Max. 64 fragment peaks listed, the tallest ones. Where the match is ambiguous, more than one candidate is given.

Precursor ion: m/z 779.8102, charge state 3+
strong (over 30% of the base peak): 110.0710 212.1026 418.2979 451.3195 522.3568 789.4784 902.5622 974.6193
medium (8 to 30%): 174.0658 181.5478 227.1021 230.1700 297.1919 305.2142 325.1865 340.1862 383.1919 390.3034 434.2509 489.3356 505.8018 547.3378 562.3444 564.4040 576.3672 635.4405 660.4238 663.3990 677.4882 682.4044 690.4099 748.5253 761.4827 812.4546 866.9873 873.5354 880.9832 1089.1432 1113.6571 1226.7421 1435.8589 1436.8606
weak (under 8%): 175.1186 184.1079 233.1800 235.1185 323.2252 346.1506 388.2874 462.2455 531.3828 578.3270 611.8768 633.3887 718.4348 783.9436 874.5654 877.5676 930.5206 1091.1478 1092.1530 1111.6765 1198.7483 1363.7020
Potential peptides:
#1 (+304.21)-IASGGVLPNIHPELLAK(+304.21) | 0.99
PTMs: a TMTpro tag on the N-terminus and a TMTpro tag on K17
Molecular formula: C95[13C]14H183N23[15N]4O28
Precursor error: +0.5 ppm
Matched intensity: 73%
Backbone bonds with an ion: 15 of 16
Source protein: Core histone macro-H2A.1 (Macroh2a1, Q9QZQ8)
Precursor neutral mass: 2336.409 Da
Order not shown by the fragments: P8-N9
Annotation: 451.3195 -> y1, 522.3568 -> y2, 635.4405 -> y3, 748.5253 -> y4, 877.5676 -> y5, 974.6193 -> y6, 1111.6765 -> y7, 1435.8589 -> y10, 718.4348 -> y10^2, 418.2979 -> b1, 489.3356 -> b2, 576.3672 -> b3, 633.3887 -> b4, 690.4099 -> b5, 789.4784 -> b6, 902.5622 -> b7, 1113.6571 -> b9, 1226.7421 -> b10, 682.4044 -> b11^2, 547.3378 -> y7-H2O^2, 390.3034 -> a1, 761.4827 -> a6, 874.5654 -> a7, 1198.7483 -> a10, 184.1079 -> PN-CO internal, 212.1026 -> PN internal, 227.1021 -> PE internal, 235.1185 -> HP internal, 325.1865 -> LPN internal, 340.1862 -> PEL internal, 462.2455 -> PNIH internal, 110.0710 -> imm H, 305.2142 -> whole tag, 1436.8606 -> y10 isotope

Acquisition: Source species: Mus musculus. The study compares seven quantitative proteomics strategies (label-free DDA, BoxCar, DIA, and several TMTpro methods including MS2, SPS-MS3, real-time search and complementary ion quantification) on cerebellum from wild type and Fmr1 knockout mice, a model of Fragile X Syndrome. Four biological replicates per genotype, each pooled from three mice, were prepared. In TMT runs all samples of both genotypes are multiplexed in one run. Cryopulverized cerebellum lysed by sonication, DTT/CAA, SP3 cleanup and on-bead Trypsin/LysC digestion; TMTpro labeling and high pH reverse phase fractionation; EASY-nLC 1200, 50 cm EASY-Spray column, Orbitrap Eclipse with MS2, SPS-MS3 or RTS-MS3 acquisition. Conditions of this sample: material: cerebellum; tmt mix: wild type and Fmr1 knockout. Peptides were produced with trypsin as the protease. Recorded with HCD fragmentation (instrument: Orbitrap Eclipse).